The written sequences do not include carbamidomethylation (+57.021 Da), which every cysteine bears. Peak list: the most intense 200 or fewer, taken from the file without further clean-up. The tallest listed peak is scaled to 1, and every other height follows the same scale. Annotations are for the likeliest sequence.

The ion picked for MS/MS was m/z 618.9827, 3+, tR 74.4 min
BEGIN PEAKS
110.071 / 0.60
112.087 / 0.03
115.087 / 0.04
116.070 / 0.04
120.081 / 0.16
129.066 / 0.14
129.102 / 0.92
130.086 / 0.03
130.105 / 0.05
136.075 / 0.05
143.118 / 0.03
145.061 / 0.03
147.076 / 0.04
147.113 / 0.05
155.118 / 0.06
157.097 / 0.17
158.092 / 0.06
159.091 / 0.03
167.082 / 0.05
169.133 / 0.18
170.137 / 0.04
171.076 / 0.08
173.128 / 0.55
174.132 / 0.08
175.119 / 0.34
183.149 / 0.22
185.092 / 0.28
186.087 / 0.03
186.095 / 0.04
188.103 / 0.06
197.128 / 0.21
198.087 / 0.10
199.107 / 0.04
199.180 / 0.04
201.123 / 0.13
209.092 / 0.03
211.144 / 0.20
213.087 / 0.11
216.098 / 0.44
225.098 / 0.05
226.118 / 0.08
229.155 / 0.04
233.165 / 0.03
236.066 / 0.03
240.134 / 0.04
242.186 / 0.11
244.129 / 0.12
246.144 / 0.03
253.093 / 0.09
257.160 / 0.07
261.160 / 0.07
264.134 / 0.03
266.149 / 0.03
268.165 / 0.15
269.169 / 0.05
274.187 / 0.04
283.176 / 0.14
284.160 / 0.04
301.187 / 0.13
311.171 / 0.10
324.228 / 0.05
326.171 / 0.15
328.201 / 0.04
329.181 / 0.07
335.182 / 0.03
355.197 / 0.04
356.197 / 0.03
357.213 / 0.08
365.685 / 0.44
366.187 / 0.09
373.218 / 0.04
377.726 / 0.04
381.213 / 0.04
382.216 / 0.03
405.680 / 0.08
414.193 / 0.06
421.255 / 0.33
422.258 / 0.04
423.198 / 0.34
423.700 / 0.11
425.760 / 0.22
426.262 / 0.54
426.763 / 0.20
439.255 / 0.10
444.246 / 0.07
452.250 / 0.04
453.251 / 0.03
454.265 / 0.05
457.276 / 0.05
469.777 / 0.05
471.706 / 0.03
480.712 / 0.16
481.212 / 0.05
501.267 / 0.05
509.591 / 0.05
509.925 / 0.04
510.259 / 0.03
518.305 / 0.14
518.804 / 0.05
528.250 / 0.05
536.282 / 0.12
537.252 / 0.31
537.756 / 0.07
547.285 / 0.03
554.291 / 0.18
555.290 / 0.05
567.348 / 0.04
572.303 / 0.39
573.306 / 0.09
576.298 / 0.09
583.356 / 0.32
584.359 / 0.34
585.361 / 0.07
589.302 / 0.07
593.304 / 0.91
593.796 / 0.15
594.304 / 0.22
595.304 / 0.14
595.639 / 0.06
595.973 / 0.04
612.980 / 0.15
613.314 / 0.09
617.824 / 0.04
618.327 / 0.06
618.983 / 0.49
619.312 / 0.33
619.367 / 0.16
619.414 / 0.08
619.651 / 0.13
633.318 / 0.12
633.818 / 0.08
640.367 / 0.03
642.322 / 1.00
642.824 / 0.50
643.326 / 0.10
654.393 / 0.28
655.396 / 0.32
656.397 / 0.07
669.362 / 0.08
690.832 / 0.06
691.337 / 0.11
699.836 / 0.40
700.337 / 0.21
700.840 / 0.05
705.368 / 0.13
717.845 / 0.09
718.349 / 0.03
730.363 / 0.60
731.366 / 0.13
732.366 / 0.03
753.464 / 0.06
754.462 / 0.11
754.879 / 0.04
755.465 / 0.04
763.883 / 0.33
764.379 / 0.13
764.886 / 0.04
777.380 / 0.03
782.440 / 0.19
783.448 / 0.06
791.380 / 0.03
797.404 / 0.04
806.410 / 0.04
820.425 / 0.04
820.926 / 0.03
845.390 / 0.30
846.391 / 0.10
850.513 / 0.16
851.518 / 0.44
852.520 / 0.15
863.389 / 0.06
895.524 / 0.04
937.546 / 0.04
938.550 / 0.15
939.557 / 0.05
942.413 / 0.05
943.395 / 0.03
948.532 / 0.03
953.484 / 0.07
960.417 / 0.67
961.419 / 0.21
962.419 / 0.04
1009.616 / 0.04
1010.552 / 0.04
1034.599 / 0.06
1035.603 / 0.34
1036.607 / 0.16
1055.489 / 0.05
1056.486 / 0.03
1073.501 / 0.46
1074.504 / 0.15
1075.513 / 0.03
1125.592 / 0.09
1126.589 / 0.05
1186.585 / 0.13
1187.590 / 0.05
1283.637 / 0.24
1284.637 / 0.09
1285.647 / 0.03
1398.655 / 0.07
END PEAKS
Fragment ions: 175.12 y1 +R, 274.19 y2 +V, 421.26 y3 +F, 536.28 y4 +D, 593.30 y5 +G, 730.36 y6 +H, 365.69 y6++, 845.39 y7 +D, 423.20 y7++, 960.42 y8 +D, 480.71 y8++, 1073.50 y9 +L, 537.25 y9++, 1186.59 y10 +L, 593.80 y10++, 1283.64 y11 +P, 642.32 y11++, 1398.66 y12 +D, 699.84 y12++, 763.88 y13++ +K, 820.43 y14++ +L, 547.29 y14+++, 576.30 y15+++ +S, 595.30 y16+++ +G, 129.07 b2 +AG, 216.10 b3 +S, 329.18 b4 +L, 457.28 b5 +K, 572.30 b6 +D, 669.36 b7 +P, 335.18 b7++, 782.44 b8 +L, 895.52 b9 +L, 1010.55 b10 +D, 717.85 b14++, 791.38 b15++ +F, 158.09 y1-NH3, 257.16 y2-NH3, 414.19 y7-H2O++, 942.41 y8-H2O, 943.40 y8-NH3, 471.71 y8-H2O++, 1055.49 y9-H2O, 528.25 y9-H2O++, 633.32 y11-H2O++, 690.83 y12-H2O++, 754.88 y13-H2O++, 198.09 b3-H2O, 311.17 b4-H2O, 554.29 b6-H2O, 188.10 a3, 301.19 a4, 612.98 precursor-H2O+++, 618.98 precursor+++, 145.06 GS internal, 173.13 SL-CO internal, 183.15 PL-CO internal, 185.09 DP-CO internal, 201.12 SL internal, 211.14 PL internal, 213.09 DP internal, 225.10 DH-CO internal, 242.19 LK internal, 244.13 KD internal, 253.09 DH internal, 324.23 PLL internal, 326.17 DPL internal, 357.21 LKD internal, 439.26 DPLL internal, 444.25 SLKD internal, 454.27 LKDP internal, 691.34 PLLDDH internal, 110.07 immonium H, 112.09 immonium R-NH3, 120.08 immonium F, 174.13 SL-CO internal M+1, 186.10 DP-CO internal M+1, 366.19 y6++ M+1, 422.26 y3 M+1, 423.70 y7++ M+1, 481.21 y8++ M+1, 537.76 y9++ M+1, 555.29 b6-H2O M+1, 573.31 b6 M+1, 594.30 y5 M+1, 595.64 y16+++ M+1, 595.97 y16+++ M+2, 613.31 precursor-H2O+++ M+1, 619.31 precursor+++ M+1, 619.65 precursor+++ M+2, 633.82 y11-H2O++ M+1, 642.82 y11++ M+1, 643.33 y11++ M+2, 700.34 y12++ M+1, 700.84 y12++ M+2, 718.35 b14++ M+1, 731.37 y6 M+1, 732.37 y6 M+2, 764.38 y13++ M+1, 764.89 y13++ M+2, 783.45 b8 M+1, 820.93 y14++ M+1, 846.39 y7 M+1, 961.42 y8 M+1, 962.42 y8 M+2, 1056.49 y9-H2O M+1, 1074.50 y9 M+1, 1075.51 y9 M+2, 1187.59 y10 M+1, 1284.64 y11 M+1, 1285.65 y11 M+2
Assignment: AGSLKDPLLDDHGDFVR
How sure: firm
Calculated monoisotopic mass: 1853.9272 Da; Precursor mass error: -0.5 ppm; Intensity explained: 67%; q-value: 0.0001; Protein match: Unconventional myosin-VI (MYO6, E1BPK6); Location: 303-319; Species: Bos taurus; Order taken from the database: none
Further peaks fit a co-eluting peptide: AGGVFTPGAAFSR (2+), giving 186.09 b3, 705.37 y7, 806.41 y8, 953.48 y9

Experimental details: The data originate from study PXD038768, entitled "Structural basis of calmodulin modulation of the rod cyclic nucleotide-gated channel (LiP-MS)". The sample was prepared from Bos taurus. Sample details: material: rod outer segment membranes. Proteins were cut into peptides with trypsin. The measurements used Orbitrap Exploris 480 as the mass spectrometer and HCD for fragmentation.